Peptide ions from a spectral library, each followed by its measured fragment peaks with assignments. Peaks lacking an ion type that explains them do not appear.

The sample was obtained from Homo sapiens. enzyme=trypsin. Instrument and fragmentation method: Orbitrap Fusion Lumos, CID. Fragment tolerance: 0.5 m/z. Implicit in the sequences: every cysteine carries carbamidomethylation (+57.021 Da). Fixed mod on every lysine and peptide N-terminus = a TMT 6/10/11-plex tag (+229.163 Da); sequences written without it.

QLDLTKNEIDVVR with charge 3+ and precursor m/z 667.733
358.1 72 b1
373.2 383 y3
374.2 61 y3 iso1
488.4 41 y4
586.3 451 b3
587.2 90 b3 iso1
601.2 145 y5 or y8^2
700.9 244 b8^2
708.5 787 y10^2
814.7 999 b10^2
822.6 214 y12^2
844.4 52 y7
864.5 319 b11^2
P(correct): 0.99

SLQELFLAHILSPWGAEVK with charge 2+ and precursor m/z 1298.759
376.3 71 y1
475.3 131 y2
558.3 100 b3
586.2 31 y3-H2O
604.3 83 y3
659.3 51 a4
675.3 53 y4
687.3 228 b4
688.2 36 b4 iso1
732.3 175 y5
800.4 274 b5
801.4 104 b5 iso1
918.4 77 y6
919.4 85 a6
947.4 448 b6
948.4 191 b6 iso1
997.4 62 y7-H2O
1015.4 999 y7
1016.4 394 y7 iso1
1060.5 593 b7
1061.5 401 b7 iso1
1102.5 726 y8
1103.5 403 y8 iso1
1114.5 30 b8-NH3
1131.5 826 b8
1132.5 490 b8 iso1
1215.5 736 y9
1216.5 485 y9 iso1
1240.6 140 a9
1268.6 512 b9
1269.6 349 b9 iso1
1289.8 47 precursor-H2O^2
1328.6 320 y10
1329.6 266 y10 iso1
1353.6 57 a10
1381.6 512 b10
1382.6 428 b10 iso1
1465.7 679 y11
1466.7 653 y11 iso1
1494.7 526 b11
1495.7 433 b11 iso1
1536.7 384 y12
1537.7 278 y12 iso1
1553.7 30 a12
1563.7 359 b12-H2O
1564.7 382 b12-NH3
1565.7 45 b12-NH3 iso1
1581.7 223 b12
1582.7 217 b12 iso1
1649.8 151 y13
1650.8 231 a13
1796.8 121 y14
1797.8 157 y14 iso1
1864.8 54 b14
1922.0 36 b15
1923.0 37 b15 iso1
P(correct): 0.99

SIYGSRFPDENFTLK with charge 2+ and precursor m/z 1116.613
376.2 109 y1
430.1 29 b2
489.2 56 y2
590.3 84 y3
593.2 32 b3
834.4 26 y5-NH3
851.3 231 y5
852.3 44 y5 iso1
876.3 26 b6-NH3
893.3 119 b6
894.3 22 b6 iso1
902.0 34 y13^2
958.4 60 y14^2
962.4 150 y6-H2O
980.4 764 y6
981.3 129 y6 iso1
1012.4 52 a7
1023.4 64 b7-NH3
1077.5 47 y7-H2O
1078.6 30 y7-H2O iso1
1107.6 251 precursor-H2O^2
1192.5 175 y8
1193.5 34 y8 iso1
1234.4 37 b9-H2O
1235.4 79 b9-NH3
1236.5 26 b9-NH3 iso1
1252.5 999 b9
1253.4 251 b9 iso1
1339.6 148 y9
1340.5 28 y9 iso1
1363.5 19 b10-H2O
1381.5 163 b10
1382.4 22 b10 iso1
1639.7 68 y12
1640.7 19 y12 iso1
1642.7 69 b12
1643.5 29 b12 iso1
1725.6 35 b13-H2O
1802.7 57 y13
1856.8 133 b14
1857.7 41 b14 iso1
1915.9 16 y14
P(correct): 0.99

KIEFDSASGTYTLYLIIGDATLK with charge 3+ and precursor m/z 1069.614
376.2 114 y1
489.3 137 y2
590.2 134 y3
661.3 138 y4
776.3 251 y5
777.4 95 y5 iso1
801.4 245 a3
829.6 95 b11^2 or b3
833.3 474 y6
834.3 215 y6 iso1
870.9 89 b12-H2O^2
880.3 129 b12^2
946.4 269 y7
947.4 105 y7 iso1
1018.1 517 b14^2
1041.6 83 y8-H2O
1042.6 117 y8-NH3
1043.6 83 y8-NH3 iso1
1059.5 161 y8
1074.6 236 b15^2
1131.2 999 b16^2
1187.7 796 b17^2
1216.3 390 b18^2
1273.9 235 b19^2
1309.3 376 b20^2
1335.7 61 y10
1350.8 79 b21-H2O^2
1359.7 253 b21^2
1407.2 256 b22-H2O^2
1416.3 364 b22^2
P(correct): 0.99